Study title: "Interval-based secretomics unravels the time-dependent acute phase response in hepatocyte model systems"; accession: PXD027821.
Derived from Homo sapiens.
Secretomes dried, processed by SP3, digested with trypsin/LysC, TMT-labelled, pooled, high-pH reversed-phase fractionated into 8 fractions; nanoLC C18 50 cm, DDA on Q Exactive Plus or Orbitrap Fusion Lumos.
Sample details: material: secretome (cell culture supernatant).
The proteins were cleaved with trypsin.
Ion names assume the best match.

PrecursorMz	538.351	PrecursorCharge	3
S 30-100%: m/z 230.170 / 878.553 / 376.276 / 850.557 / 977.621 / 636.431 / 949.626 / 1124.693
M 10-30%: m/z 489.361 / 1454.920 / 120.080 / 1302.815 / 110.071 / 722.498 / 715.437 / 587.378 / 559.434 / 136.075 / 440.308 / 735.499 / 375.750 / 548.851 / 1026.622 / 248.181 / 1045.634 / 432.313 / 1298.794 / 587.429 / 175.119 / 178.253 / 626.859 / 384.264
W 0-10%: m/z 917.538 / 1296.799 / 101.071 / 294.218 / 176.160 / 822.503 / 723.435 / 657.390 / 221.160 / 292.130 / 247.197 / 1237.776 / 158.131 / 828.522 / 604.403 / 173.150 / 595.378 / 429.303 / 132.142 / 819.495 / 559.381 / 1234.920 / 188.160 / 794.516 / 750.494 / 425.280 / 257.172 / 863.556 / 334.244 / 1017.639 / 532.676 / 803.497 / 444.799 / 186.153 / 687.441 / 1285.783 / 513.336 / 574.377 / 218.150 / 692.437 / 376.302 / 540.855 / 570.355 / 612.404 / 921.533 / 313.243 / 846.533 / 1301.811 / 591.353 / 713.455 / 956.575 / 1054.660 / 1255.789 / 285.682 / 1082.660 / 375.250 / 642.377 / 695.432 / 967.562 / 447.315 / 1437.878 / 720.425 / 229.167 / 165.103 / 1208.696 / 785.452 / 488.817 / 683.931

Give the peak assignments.
101.07 Imm-Q
120.08 Imm-F
136.08 Imm-Y
230.17 cleaved tag
292.13 internal YQ
294.22 b1++
375.75 b2++
376.28 y1
489.36 y2
532.68 prec-NH3+++
559.43 a1
587.43 b1
636.43 y3
722.50 a2
735.50 y4
750.49 b2
846.53 y5-NH3
850.56 a3
863.56 y5
878.55 b3
949.63 a4
977.62 b4
1026.62 y6
1124.69 b5
1237.78 b6

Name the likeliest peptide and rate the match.
(tmt)-K(tmt)YQVFLK(tmt) - 99%

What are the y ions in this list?
y1, y2, y3, y4, y5 and y6.

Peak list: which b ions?
b1, b2, b3, b4, b5 and b6.

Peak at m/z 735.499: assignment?
m/z 735.499 is labelled y4, which refers to the last 4 residues (VFLK), charge 1+.

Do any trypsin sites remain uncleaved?
Count: 1. Location: after K1.